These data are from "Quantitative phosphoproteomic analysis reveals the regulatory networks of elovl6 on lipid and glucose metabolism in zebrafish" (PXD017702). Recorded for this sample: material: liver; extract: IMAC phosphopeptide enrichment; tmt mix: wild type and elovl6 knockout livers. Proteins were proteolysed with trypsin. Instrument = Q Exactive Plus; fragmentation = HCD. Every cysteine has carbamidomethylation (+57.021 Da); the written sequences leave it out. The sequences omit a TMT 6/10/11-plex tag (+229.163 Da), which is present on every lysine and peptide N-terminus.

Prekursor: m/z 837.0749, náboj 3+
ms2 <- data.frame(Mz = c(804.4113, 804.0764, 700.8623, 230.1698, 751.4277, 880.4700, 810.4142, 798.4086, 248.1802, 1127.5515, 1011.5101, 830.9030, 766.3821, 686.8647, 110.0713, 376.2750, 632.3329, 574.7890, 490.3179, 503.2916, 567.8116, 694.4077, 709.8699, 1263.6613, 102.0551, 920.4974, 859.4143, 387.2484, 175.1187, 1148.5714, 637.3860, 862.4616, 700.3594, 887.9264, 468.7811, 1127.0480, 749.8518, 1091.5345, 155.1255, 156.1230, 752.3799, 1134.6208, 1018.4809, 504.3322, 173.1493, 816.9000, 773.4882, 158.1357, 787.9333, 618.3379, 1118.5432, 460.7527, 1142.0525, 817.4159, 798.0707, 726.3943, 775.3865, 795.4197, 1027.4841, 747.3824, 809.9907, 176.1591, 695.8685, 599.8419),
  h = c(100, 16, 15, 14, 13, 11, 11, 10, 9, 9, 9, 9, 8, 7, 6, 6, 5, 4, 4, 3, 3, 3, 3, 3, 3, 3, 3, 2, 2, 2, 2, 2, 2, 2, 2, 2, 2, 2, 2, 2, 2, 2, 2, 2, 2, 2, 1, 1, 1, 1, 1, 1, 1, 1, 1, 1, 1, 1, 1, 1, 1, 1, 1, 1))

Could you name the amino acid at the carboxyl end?
Lysine (K)

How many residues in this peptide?
Length: 15 residues.

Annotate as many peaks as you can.
mz,ion
376.28,y1 +K
490.32,y2 +N
637.39,y3 +F
694.41,y4 +G
751.43,y5 +G
880.47,y6 +E
1011.51,y7 +M
1148.57,y8 +H
574.79,y8++
773.49,b3 +GKE
387.25,b3++
468.78,b4++ +Y
749.85,b8++
862.46,y6-H2O
503.29,b5-H3PO4++
1134.62,b6-H3PO4
567.81,b6-H3PO4++
1263.66,b7-H3PO4
632.33,b7-H3PO4++
700.86,b8-H3PO4++
766.38,b9-H3PO4++
830.90,b10-H3PO4++
859.41,b11-H3PO4++
887.93,b12-H3PO4++
1018.48,b14-H3PO4++
804.41,parent-H3PO4+++
102.06,immonium E
110.07,immonium H
230.17,cleaved tag

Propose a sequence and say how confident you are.
GKEYS(+79.97)EEHMEGGFNK
Match confidence: 99%
Competing matches: none in contention

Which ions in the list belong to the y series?
y1, y2, y3, y4, y5, y6, y7 and y8.

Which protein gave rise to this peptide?
Thyroid hormone receptor-associated protein 3b isoform X1 (thrap3b, A0AB32TCL0), residues 710 to 724.